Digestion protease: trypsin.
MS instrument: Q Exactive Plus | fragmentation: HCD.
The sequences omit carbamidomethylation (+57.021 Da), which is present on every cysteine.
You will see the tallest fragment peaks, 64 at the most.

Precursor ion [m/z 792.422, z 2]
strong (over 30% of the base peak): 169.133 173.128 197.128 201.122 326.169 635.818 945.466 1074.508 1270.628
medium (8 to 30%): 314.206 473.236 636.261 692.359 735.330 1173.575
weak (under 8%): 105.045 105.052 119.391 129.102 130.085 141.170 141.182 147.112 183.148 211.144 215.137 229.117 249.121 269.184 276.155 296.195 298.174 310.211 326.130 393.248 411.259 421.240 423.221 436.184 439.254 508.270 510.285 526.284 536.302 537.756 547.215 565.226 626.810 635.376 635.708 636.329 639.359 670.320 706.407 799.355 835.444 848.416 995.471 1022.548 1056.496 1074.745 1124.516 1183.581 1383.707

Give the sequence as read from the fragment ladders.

The precursor has m/z 792.422 and charge 2+, which gives a neutral mass of 1582.829 Da.

Reading the y ions from the C-terminus, with water plus a proton (19.018) as the start:
y1 147.112: +128.094 = K
y2 276.155: +129.043 = E
y3 436.184: +160.029 = C(+57.02)
y4 565.226: +129.042 = E
y5 636.261: +71.035 = A
y6 735.330: +99.069 = V
y7 848.416: +113.086 = L/I
y8 945.466: +97.050 = P
y9 1074.508: +129.042 = E
y10 1173.575: +99.067 = V
y11 1270.628: +97.053 = P
y12 1383.707: +113.079 = L/I
The whole peptide (MH+) lies 200.13 above the last y ion, matching a gap consistent with L/I + S, or T + V

b series, N-terminal residue first, counted from a proton (1.007):
b2 201.122: +200.115 = a gap consistent with L/I + S, or T + V
b3 314.206: +113.084 = L/I
b4 411.259: +97.053 = P

So far the sequence reads [200.115]LPVEPLVAECEK, with masses in place of the unread parts. I and L are not distinguished.

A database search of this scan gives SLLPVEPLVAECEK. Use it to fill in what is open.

SL weighs 200.116, for the gap of 200.115.
Its calculated mass is 1582.828 Da, and the precursor gives 1582.829.

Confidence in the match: very strong
Ion assignments: 945.466 y8, 1270.628 y11, 635.818 y11++, 201.122 b2, 326.169 int PVE, 169.133 int PV-CO, 1074.508 y9, 197.128 int PV, 173.128 a2, 692.359 y12++, 636.261 y5, 1173.575 y10, 314.206 b3, 735.330 y6, 473.236 y8++, 1056.496 y9-H2O, 436.184 y3, 565.226 y4, 439.254 int LPVE, 211.144 int LP, 635.376 int PVEPLV, 310.211 int LPV, 411.259 b4, 848.416 y7, 393.248 b4-H2O, 626.810 y11-H2O++, 536.302 int PVEPL, 537.756 y9++, 183.148 int LP-CO, 147.112 y1, 1383.707 y12, 296.195 b3-H2O, 129.102 y1-H2O, 229.117 int VE, 670.320 int PLVAEC, 276.155 y2, 423.221 int PVEP, 130.085 y1-NH3, 547.215 y4-H2O